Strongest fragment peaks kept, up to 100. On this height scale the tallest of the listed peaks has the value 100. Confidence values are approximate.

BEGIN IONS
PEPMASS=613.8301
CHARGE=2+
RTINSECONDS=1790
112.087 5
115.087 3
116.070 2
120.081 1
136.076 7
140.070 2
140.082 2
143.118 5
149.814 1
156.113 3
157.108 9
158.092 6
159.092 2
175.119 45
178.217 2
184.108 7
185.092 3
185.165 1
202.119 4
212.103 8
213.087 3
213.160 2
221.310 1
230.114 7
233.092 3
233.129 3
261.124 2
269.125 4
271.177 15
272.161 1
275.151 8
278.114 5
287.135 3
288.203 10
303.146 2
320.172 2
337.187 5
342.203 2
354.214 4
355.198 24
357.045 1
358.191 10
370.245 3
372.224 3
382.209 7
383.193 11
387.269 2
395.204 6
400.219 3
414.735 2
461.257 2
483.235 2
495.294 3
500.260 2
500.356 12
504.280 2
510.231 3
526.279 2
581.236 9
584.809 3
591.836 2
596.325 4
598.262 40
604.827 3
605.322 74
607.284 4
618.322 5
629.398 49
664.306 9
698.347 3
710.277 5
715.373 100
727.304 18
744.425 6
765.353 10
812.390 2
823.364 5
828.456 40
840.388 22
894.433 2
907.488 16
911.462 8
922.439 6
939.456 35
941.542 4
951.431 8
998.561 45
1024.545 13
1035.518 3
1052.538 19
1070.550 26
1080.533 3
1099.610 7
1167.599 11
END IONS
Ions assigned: imm R-NH3 (112.087), imm Y (136.076), y1-H2O (157.108), y1-NH3 (158.092), y1 (175.119), int. LV-CO (185.165), int. LV (213.160), y2-NH3 (271.177), y2 (288.203), b2-NH3 (303.146), b2 (320.172), int. ELV (342.203), y3-NH3 (370.245), y3 (387.269), b3 (483.235), y4 (500.356), b4-NH3 (581.236), b4 (598.262), p-H2O(2+) (604.827), p-NH3(2+) (605.322), y5 (629.398), b5-NH3 (710.277), b5 (727.304), y6 (744.425), a6 (812.390), b6-NH3 (823.364), b6 (840.388), y7 (907.488), a7 (911.462), b7-NH3 (922.439), b7 (939.456), a8 (1024.545), b8-NH3 (1035.518), b8 (1052.538), y8 (1070.550)
Likeliest peptide: RYYDELVLR - 99%
Modified residues: none | Molecular formula: C56H87N15O16 | Matched intensity: 53% | Backbone bonds with an ion: 8 of 8 | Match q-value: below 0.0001 | Measured neutral mass: 1225.646 Da | Order not fixed by the main ion series: none
Likely also present: QTGILPNSELR/2 at m/z 614.34, with b2 (230.114), b3 (287.135), b4 (400.219), y4 (504.280), y5 (618.322), y6 (715.373), y7 (828.456), y8 (941.542), y9 (998.561), y10 (1099.610)

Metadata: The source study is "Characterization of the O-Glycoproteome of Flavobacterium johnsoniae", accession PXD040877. The sample was sourced from Flavobacterium johnsoniae UW101. The sample: strain: UW101; extract: SDS-PAGE gel bands, trypsin digest. Cleavage enzyme: trypsin. Spectra from Orbitrap Fusion Lumos.